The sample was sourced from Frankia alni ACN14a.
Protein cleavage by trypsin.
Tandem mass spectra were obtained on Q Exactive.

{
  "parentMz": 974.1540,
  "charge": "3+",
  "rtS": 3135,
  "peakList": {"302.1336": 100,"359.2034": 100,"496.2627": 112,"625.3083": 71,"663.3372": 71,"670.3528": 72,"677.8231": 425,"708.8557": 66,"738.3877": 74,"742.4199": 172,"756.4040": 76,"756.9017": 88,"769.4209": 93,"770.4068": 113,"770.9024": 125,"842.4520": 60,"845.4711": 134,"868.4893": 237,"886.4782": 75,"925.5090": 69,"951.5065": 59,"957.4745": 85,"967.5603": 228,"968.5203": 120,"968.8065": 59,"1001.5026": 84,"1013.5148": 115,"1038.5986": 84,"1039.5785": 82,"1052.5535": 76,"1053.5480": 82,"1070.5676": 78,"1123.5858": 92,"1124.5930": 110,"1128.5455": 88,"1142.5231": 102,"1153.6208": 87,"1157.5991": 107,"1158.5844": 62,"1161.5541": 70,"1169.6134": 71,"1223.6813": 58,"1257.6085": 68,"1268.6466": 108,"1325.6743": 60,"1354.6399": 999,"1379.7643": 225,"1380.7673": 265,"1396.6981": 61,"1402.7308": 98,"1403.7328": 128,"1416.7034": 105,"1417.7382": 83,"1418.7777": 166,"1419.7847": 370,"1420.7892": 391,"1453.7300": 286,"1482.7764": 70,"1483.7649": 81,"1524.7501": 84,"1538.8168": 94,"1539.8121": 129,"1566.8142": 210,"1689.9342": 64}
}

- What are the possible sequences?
  AVDRLDVVVADDGAGLPEDFQLEHSPR (99%)

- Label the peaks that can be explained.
  359.2034 y3; 496.2627 y4; 625.3083 y5; 663.3372 b13++; 670.3528 b6; 677.8231 y11++; 738.3877 y6; 769.4209 b7; 868.4893 b8; 967.5603 b9; 1013.5148 y8; 1038.5986 b10; 1128.5455 y9; 1153.6208 b11; 1268.6466 b12; 1325.6743 b13; 1354.6399 y11; 1396.6981 b14; 1416.7034 y26-NH3++; 1453.7300 b15; 1524.7501 y13; 1538.8168 a16; 1539.8121 a16 iso1; 1566.8142 b16

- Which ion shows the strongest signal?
  m/z 1354.6399 is y11: the last 11 residues (PEDFQLEHSPR), charge 1+.